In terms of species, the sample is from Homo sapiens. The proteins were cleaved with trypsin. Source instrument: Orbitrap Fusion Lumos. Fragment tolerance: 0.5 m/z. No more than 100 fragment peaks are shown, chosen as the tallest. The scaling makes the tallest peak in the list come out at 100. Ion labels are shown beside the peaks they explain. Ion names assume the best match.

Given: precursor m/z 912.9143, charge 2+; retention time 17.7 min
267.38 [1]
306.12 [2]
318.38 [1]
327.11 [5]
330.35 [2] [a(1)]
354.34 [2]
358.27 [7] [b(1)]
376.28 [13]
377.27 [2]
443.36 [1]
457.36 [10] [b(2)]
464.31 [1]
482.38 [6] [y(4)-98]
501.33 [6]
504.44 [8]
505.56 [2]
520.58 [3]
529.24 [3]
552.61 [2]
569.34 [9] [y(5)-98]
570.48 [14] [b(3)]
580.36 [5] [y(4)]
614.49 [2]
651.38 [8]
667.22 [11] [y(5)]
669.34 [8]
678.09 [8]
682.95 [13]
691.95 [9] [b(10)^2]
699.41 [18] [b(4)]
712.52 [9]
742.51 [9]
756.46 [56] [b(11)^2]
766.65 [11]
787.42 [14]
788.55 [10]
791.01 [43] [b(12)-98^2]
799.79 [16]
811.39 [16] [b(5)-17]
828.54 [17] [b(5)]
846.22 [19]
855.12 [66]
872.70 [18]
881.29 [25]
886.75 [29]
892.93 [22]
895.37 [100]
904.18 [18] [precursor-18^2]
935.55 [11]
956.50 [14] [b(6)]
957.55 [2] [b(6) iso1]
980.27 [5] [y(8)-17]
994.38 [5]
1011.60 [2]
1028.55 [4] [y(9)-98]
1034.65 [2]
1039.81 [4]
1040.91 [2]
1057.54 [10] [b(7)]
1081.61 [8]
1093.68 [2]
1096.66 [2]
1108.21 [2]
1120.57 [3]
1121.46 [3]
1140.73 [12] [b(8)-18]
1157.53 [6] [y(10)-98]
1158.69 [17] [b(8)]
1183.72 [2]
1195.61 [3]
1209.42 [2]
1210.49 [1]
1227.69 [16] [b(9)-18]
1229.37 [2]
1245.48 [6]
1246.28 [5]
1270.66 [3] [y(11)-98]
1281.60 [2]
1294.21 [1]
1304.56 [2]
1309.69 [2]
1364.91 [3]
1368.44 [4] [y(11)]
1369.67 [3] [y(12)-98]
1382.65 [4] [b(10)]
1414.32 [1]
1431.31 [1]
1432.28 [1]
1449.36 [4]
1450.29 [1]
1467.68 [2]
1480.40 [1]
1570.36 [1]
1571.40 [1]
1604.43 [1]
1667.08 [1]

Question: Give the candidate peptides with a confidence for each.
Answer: [TMT6plex]-QVIEEQTTSHES[Phospho]Q
Chance of being right: 0.99
Close rivals: none in contention

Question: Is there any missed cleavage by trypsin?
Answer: No.

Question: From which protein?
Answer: MAP kinase-activated protein kinase 5 (MAPKAPK5, Q8IW41), residues 461 to 473.

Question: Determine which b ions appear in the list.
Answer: b1, b2, b3, b4, b5, b6, b7, b8, b10 and b11.